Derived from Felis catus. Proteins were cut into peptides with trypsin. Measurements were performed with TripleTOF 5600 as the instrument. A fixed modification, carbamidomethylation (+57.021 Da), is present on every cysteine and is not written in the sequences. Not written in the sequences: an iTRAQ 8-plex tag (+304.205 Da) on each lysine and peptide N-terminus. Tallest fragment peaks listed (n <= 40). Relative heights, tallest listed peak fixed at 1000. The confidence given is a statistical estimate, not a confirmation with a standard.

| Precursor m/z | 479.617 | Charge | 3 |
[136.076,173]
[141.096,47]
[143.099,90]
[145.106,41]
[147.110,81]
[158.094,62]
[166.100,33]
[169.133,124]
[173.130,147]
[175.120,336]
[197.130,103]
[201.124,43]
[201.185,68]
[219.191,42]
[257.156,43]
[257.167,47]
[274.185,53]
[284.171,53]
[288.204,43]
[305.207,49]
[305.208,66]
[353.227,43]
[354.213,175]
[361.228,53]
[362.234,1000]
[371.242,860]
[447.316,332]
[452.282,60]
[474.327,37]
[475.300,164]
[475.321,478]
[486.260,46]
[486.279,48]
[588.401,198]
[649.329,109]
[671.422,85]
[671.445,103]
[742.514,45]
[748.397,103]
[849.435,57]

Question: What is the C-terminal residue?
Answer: R (arginine).

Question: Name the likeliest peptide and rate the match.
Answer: GILTVYDPVR
Probability correct: 0.99

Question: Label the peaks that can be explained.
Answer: 362.23 b1 | 371.24 y3 | 475.32 b2 | 175.12 y1 | 447.32 a2 | 588.40 b3 | 354.21 y3-NH3 | 136.08 imm(Y) | 173.13 int. TV-CO | 169.13 int. PV-CO | 649.33 y5 | 197.13 int. PV | 671.45 b4-H2O | 748.40 y6 | 158.09 y1-NH3 | 849.44 y7 | 274.19 y2 | 486.26 y4 | 257.16 y2-NH3 | 201.12 int. TV | 353.23 y3-H2O

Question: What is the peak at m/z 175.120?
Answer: Assignment for m/z 175.120: y1, i.e. the last residue (R), charge 1+.

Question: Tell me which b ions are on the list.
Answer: b1, b2 and b3.

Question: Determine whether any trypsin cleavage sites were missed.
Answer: No, none.

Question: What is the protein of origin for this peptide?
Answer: Lysosome-associated membrane glycoprotein 2 (LAMP2, A0ABI7VVB5), residues 191 to 200.